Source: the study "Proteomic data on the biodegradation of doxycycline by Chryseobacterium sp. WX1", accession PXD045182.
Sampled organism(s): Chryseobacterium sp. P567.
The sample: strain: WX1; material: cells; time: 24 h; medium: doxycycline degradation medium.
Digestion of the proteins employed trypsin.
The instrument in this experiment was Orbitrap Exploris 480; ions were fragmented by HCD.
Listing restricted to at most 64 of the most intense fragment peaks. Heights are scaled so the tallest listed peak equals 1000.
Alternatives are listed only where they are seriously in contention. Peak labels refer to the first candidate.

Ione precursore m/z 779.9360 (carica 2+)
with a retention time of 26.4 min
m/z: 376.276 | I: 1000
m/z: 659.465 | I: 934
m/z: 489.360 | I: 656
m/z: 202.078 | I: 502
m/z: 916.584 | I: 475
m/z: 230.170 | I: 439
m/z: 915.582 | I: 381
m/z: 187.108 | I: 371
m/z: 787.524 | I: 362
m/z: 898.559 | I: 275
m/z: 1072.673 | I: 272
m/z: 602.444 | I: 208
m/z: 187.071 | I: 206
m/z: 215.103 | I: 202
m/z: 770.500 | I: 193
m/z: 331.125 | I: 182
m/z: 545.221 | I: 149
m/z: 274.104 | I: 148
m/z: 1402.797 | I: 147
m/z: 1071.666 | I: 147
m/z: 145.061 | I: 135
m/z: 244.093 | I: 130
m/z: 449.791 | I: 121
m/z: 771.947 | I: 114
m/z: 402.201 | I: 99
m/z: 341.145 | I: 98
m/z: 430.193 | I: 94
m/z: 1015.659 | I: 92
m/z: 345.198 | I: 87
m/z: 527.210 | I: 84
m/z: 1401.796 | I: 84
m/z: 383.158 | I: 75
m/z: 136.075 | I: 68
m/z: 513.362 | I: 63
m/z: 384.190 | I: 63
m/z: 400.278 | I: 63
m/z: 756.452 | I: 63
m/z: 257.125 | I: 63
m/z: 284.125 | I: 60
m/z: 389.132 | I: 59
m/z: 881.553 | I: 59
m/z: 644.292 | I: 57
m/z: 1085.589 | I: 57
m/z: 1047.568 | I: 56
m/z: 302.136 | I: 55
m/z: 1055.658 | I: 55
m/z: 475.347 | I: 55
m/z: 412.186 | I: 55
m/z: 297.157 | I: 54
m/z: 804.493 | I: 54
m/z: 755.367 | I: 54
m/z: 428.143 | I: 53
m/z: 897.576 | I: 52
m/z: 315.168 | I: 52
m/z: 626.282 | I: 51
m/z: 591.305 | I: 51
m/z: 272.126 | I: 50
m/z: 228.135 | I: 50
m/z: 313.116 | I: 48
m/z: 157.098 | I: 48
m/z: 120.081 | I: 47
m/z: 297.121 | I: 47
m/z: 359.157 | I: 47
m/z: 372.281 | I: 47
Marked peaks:
y1	376.276
y2	489.360
y3	602.444
y4	659.465
y5	787.524
y6	915.582
y8	1071.666
b2	215.103
b3	302.136
b4	359.157
b6	545.221
b7	644.292
y5-NH3	770.500
y6-NH3	898.559
b3-H2O	284.125
b4-H2O	341.145
b6-H2O	527.210
b7-H2O	626.282
a2	187.108
internal SG	145.061
internal GV	157.098
internal GE	187.071
internal VQ	228.135
internal GEG	244.093
internal QQ	257.125
internal SGE	274.104
internal SGEG	331.125
cleaved tag	230.170
Peptide call: DVSGEGVQQGLLK(tmt), near certain
Modified residues: a TMT 6/10/11-plex tag on K13 | Intensity explained: 66% | Bonds covered: 11 of 12 | Measured neutral mass: 1557.857 Da | Order not shown by the fragments: D1-V2